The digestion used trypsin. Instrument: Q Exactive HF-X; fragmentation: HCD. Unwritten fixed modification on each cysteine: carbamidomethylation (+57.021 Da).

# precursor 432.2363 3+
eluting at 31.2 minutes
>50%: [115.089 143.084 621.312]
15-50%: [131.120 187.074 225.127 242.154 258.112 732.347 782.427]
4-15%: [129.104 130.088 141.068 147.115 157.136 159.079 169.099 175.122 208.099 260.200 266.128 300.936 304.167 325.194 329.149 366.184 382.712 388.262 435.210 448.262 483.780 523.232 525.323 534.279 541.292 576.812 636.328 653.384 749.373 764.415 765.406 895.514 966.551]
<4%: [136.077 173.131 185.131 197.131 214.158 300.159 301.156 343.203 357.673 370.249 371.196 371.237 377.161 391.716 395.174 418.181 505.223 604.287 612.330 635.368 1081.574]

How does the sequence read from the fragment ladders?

The precursor's neutral mass is 1293.687 Da, given m/z 432.2363 and charge 3+.

y ions read from the C-terminal end; the starting point is water plus a proton (19.018):
y1 147.115: +128.097 = K
y2 260.200: +113.085 = L/I
y3 388.262: +128.062 = Q
y4 525.323: +137.061 = H
y5 653.384: +128.061 = Q
y6 782.427: +129.043 = E
y7 895.514: +113.087 = L/I
y8 966.551: +71.037 = A
y9 1081.574: +115.023 = D
Last y -> MH+ (whole peptide): 213.12 = possibly G + R, or N + V

The b ions, taken from the N-terminus, build up from a proton (1.007):
b2 143.084: +142.077 = perhaps A + A
b ion 329.149: +186.065 = possibly W, or A + D, or E + G

b 143.084 plus y 1081.574 differs from the neutral mass plus two protons by 71.04 = A

Result: [142.077 Da]ADALEQHQLK, incomplete where a mass is shown. Mass does not tell L from I, so L stands for either.

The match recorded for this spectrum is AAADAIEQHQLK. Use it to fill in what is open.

AA weighs 142.074, for the gap of 142.077.
Peptide mass: 1293.668 Da (calculated).

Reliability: confident, 99%
Annotated peaks:
y1	147.115
y2	260.200
y3	388.262
y4	525.323
y5	653.384
y6	782.427
y6^2	391.716
y7	895.514
y7^2	448.262
y8	966.551
y8^2	483.780
y9	1081.574
y9^2	541.292
y10^2	576.812
y11^2	612.330
b2	143.084
b4	329.149
y1-H2O	129.104
y1-NH3	130.088
y3-H2O	370.249
y3-NH3	371.237
y6-H2O	764.415
y6-NH3	765.406
y6-H2O^2	382.712
a2	115.089
a4	301.156
internal AI-CO	157.136
internal AD-CO	159.079
internal AI	185.131
internal AD	187.074
internal QL-CO	214.158
internal QL	242.154
internal EQ	258.112
internal QH	266.128
internal DAI	300.159
internal IEQ	371.196
internal EQH-H2O	377.161
internal EQH	395.174
internal EQHQ	523.232